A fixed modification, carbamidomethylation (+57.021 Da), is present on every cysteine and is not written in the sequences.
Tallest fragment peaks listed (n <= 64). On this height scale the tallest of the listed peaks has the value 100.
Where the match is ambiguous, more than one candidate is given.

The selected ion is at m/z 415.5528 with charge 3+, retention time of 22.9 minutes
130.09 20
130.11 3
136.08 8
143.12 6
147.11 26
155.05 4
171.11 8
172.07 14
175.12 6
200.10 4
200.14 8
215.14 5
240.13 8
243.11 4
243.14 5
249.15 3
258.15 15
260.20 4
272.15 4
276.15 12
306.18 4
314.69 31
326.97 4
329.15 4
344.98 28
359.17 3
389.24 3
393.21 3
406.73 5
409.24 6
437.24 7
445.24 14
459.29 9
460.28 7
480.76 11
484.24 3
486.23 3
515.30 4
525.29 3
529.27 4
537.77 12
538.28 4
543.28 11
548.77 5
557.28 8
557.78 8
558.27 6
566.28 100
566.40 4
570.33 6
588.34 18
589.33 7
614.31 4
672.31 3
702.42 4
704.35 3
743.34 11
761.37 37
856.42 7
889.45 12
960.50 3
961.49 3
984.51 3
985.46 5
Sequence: IGNAKGDEALEK
P(correct): 0.99
Other contenders: nothing close
Modified residues: none | Molecular formula: C52H89N15O20 | Error: -3.4 ppm | Matched intensity: 57% | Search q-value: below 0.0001 | Measured neutral mass: 1243.637 Da
Fragment annotation: y1+ = 147.11, y2+ = 276.15, y3+ = 389.24, y4+ = 460.28, y6+ = 704.35, y7+ = 761.37, y8+ = 889.45, y8++ = 445.24, y9+ = 960.50, y9++ = 480.76, y10++ = 537.77, y11++ = 566.28, b2+ = 171.11, b9+ = 856.42, y1-NH3+ = 130.09, y2-H2O+ = 258.15, y10-NH3++ = 529.27, y11-H2O++ = 557.28, a2+ = 143.12, internal-GN = 172.07, internal-AK = 200.14, internal-LE-CO = 215.14, internal-GNA = 243.11, internal-LE = 243.14

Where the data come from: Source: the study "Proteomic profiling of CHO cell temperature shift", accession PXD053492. Sample organism: Cricetulus griseus. Sample details: strain: CHO-K1 (monoclonal antibody producing); material: cells; medium: SFM-II; treatment: 37 °C (no shift). Digestion protease: trypsin. Mass spectrometer Orbitrap Eclipse, fragmentation HCD.